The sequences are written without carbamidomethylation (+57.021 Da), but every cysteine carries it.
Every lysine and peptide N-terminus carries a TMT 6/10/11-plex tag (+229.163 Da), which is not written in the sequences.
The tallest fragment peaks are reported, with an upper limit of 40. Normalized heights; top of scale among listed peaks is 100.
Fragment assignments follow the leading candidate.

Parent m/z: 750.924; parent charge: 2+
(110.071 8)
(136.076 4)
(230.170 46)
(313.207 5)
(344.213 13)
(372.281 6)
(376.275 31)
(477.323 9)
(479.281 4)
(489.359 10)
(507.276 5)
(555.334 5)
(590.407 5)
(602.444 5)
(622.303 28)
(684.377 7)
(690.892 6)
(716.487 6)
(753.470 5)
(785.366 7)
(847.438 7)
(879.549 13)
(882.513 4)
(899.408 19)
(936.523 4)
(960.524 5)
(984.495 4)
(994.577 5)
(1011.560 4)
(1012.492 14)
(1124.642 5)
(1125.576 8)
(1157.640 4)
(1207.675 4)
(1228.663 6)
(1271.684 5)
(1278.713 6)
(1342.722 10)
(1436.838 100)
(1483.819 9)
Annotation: y(1) +K 376.275, y(2) +I 489.359, y(3) +L 602.444, y(4) +N 716.487, y(5) +Y 879.549, y(6) +D 994.577, y(7) +Y 1157.640, b(1) +N 344.213, b(2) +Y 507.276, b(3) +D 622.303, b(4) +Y 785.366, b(5) +N 899.408, b(6) +L 1012.492, b(7) +I 1125.576, a(2) 479.281, a(6) 984.495, imm Y 136.076, cleaved tag 230.170
Candidate: NYDYNLIK
Posterior probability: 99%
Formula: C64[13C]8H111N13[15N]2O19
Theoretical neutral mass: 1499.8390 Da
Share of listed intensity explained: 50%
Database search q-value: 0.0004
Neutral mass: 1499.833 Da

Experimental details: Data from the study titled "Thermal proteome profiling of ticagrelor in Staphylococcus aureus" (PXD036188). The biological material was derived from Staphylococcus aureus. Experimental condition: tmt mix: ticagrelor doses and temperatures (2D thermal proteome profiling). Protease for the digest: trypsin. Measurements were performed with Q Exactive as the instrument.